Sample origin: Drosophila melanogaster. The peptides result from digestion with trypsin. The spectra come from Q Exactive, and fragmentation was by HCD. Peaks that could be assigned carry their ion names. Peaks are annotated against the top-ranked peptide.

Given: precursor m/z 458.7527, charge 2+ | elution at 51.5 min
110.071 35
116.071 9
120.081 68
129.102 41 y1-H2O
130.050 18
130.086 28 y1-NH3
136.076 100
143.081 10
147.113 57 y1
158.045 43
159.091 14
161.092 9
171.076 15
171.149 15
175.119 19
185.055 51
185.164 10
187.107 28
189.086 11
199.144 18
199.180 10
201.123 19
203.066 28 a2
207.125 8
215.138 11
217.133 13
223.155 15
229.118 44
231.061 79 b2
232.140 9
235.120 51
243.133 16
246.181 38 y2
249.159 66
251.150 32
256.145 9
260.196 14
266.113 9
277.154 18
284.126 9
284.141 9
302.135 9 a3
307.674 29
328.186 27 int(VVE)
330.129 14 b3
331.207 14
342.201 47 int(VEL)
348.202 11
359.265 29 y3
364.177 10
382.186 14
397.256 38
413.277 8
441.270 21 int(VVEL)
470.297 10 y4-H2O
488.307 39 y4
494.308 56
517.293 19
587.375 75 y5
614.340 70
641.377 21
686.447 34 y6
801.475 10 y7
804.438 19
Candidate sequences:
* N(+0.98)DVVELVK [0.98]
Mods: deamidation on N1
Elemental formula: C40H69N9O15
Monoisotopic mass: 915.4913 Da
From protein: tRNA (cytosine(34)-C(5))-methyltransferase (Nsun2, Q9W4M9)
Order not shown by the fragments: none